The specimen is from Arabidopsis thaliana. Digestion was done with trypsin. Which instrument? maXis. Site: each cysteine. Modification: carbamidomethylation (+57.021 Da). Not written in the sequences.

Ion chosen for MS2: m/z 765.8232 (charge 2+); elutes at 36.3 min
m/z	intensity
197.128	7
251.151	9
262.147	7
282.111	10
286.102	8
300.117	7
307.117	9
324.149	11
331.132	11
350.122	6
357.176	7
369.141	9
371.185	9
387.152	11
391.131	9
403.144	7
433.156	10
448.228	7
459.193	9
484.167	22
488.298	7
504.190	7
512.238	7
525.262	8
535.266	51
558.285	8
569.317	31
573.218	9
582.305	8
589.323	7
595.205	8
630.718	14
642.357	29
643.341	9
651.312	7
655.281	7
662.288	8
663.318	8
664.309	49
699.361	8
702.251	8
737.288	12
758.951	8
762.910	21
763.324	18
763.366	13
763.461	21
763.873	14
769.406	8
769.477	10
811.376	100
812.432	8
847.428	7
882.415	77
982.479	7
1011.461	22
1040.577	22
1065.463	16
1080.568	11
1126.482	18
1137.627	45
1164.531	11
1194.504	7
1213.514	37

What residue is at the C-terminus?
That is arginine (R).

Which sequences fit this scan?
#1 ESTSDEAFESCLR (near certain)

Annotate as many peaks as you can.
{"811.376": "y6", "882.415": "y7", "535.266": "y4", "664.309": "y5", "1213.514": "y10", "1011.461": "y8", "1126.482": "y9", "387.152": "b4-H2O", "433.156": "int(TSDE)", "702.251": "b7-H2O", "403.144": "int(SDEA)", "300.117": "b3-H2O"}

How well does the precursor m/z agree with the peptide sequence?
The theoretical m/z is 765.8225, which gives an error of +0.9 ppm.

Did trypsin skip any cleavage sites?
Count: 0.

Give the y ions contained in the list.
y4, y5, y6, y7, y8, y9 and y10.